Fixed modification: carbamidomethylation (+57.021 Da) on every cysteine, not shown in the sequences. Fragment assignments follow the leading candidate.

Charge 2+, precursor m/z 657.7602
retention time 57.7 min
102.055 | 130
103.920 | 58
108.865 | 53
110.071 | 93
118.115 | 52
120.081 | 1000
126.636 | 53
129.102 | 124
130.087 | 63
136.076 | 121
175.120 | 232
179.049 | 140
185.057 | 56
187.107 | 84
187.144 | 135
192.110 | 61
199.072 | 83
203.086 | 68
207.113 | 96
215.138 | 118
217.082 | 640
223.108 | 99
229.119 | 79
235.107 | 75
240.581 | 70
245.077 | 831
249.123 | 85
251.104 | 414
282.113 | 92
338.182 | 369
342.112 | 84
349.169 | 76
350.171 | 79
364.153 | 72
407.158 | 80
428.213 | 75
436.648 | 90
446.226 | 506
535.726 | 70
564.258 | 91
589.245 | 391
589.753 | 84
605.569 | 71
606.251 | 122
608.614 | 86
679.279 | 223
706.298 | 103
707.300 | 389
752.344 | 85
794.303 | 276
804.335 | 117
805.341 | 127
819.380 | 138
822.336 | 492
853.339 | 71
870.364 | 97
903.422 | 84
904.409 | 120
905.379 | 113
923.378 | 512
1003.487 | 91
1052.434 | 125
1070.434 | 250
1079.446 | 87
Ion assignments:
| m/z | ion |
|---|---|
| 349.169 | y3 |
| 446.226 | y4 |
| 606.251 | y5 |
| 707.300 | y6 |
| 822.336 | y7 |
| 923.378 | y8 |
| 1070.434 | y9 |
| 535.726 | y9^2+ |
| 245.077 | b2 |
| 129.102 | y1-18 |
| 130.087 | y1-17 |
| 428.213 | y4-18 |
| 804.335 | y7-18 |
| 905.379 | y8-18 |
| 1052.434 | y9-18 |
| 217.082 | a2 |
| 364.153 | a3 |
| 249.123 | int FT |
| 102.055 | imm. E |
| 120.081 | imm. F |
Interpretation: DEFTN[Deamidated]TCPSDK, probability 0.99
PTMs: deamidation on N5
Formula: C53H79N13O24S
Precursor error: -1.8 ppm
Bonds covered: 7 of 10
Organism: Homo sapiens
Observed mass: 1313.506 Da

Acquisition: The specimen is from Homo sapiens. Proteolytic enzyme: trypsin. Fragmentation was carried out by HCD.